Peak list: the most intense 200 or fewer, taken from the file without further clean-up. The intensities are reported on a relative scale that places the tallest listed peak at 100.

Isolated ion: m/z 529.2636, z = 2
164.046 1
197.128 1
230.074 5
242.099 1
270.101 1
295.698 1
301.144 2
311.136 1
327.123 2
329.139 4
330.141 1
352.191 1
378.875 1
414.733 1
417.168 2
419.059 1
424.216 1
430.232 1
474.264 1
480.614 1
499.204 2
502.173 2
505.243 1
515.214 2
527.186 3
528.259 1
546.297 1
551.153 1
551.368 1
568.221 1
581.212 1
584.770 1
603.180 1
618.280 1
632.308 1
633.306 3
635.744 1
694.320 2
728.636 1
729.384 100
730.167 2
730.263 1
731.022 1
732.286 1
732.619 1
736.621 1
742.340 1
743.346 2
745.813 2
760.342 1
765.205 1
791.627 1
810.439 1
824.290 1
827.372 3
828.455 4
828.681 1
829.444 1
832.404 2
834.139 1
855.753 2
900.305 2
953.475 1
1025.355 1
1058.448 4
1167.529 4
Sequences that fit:
1) NDVPSAGEIR (prob. 90%)
Modified residues: none; Molecular formula: C43H72N14O17; Precursor error: -6.9 ppm; Intensity explained: 65%; Cleavages seen: 3 of 9; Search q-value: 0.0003; Source protein: NADH dehydrogenase [ubiquinone] iron-sulfur protein 5 (PDIGIT_LOCUS6102, A0A9W4XPW6); Residues: 76-85; Taxon: Periconia digitata; Observed mass: 1056.513 Da; Order not shown by the fragments: N1-D2, P4-A6, G7-R10
Ions assigned:
m/z 197.128: int(VP)
m/z 230.074: b(2)
m/z 301.144: a(3)
m/z 311.136: b(3)-18
m/z 329.139: b(3)
m/z 330.141: b(3)+i
m/z 414.733: y(8)^2
m/z 474.264: y(4)
m/z 729.384: y(7)
m/z 810.439: y(8)-18
m/z 828.455: y(8)

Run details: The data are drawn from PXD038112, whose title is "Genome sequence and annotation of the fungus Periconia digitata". Sample source (organism): Periconia digitata. Proteolysis: trypsin. MS/MS acquired on timsTOF Pro.